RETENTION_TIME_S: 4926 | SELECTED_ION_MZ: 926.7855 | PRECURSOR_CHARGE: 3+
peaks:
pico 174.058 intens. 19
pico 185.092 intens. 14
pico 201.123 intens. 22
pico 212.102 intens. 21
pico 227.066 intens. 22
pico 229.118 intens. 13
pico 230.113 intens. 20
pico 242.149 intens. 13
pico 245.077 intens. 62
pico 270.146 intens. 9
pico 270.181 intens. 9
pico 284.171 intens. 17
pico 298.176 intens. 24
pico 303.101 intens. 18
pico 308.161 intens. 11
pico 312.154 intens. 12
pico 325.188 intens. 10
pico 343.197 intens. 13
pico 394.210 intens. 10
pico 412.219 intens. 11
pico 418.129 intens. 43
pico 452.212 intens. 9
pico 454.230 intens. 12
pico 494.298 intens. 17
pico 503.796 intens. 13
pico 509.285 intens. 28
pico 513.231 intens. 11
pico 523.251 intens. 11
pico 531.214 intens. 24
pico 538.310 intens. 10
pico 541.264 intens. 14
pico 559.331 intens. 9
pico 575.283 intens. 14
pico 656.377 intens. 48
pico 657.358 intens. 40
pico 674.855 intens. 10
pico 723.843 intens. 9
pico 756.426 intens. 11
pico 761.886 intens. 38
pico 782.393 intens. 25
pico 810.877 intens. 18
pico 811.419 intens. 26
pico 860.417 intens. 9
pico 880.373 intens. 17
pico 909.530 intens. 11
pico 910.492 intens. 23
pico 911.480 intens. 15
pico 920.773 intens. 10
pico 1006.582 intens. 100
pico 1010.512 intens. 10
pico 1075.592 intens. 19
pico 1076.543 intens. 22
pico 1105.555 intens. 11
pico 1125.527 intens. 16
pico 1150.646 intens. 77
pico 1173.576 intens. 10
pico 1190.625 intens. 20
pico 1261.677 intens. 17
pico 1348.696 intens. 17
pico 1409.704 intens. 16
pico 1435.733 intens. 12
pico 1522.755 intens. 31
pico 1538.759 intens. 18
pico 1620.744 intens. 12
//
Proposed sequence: QTLQSATVEAIEADEAIKGFS[Phospho]PQHK
How sure: 90%
Mods: phosphorylation on S21; Molecular formula: C117H189N32O44P; Error: +2.6 ppm; Share of listed intensity explained: 20%; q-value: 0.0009; Residues the ladder does not order: Q1-T2, Q4-K18, G19-S21, P22-Q23, H24-K25
Matched peaks:
212.102,b_2-H2O
230.113,b_2
284.171,y_2
325.188,b_3-H2O
343.197,b_3
454.230,b_4-NH3
509.285,y_4
541.264,b_5-NH3
782.393,y_7-H3PO4
880.373,y_7
910.492,y_8-H3PO4
920.773,p-H2O^3
1105.555,y_21-H3PO4^2
1409.704,y_13-H3PO4
1538.759,y_14-H3PO4

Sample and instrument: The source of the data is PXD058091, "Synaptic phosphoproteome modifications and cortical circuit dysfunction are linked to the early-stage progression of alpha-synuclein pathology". The sample was taken from Mus musculus. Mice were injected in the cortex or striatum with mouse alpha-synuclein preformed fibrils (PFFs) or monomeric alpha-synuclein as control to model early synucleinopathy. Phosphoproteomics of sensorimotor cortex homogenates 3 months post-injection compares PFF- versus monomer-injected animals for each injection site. Recorded for this sample: strain: C57; material: sensorimotor cortex homogenate; treatment: monomeric alpha-synuclein (control); time: 3 months post-injection; extract: phosphopeptide enrichment (PolyMAC). The digest was prepared with trypsin. Note that the data were acquired on Orbitrap Fusion Lumos with HCD fragmentation.